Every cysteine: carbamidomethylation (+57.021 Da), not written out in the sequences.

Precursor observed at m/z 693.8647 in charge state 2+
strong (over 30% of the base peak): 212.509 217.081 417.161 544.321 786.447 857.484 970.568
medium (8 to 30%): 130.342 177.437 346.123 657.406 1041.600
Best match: SEEALAELGAQLR (confidence 99%)
Chemical formula: C58H99N17O22
Mass error: -0.2 ppm
Matched intensity: 80%
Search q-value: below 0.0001
Measured neutral mass: 1385.715 Da
Order taken from the database: S1-E2, G9-R13
Identified fragments:
217.081: b2+
346.123: b3+
417.161: b4+
544.321: y5+
657.406: y6+
786.447: y7+
857.484: y8+
970.568: y9+
1041.600: y10+

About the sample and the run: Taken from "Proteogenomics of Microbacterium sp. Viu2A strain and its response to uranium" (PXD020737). The sample derives from Microbacterium sp. Recorded for this sample: strain: Viu2A. Cleaved with trypsin. Acquisition was done on Q Exactive HF.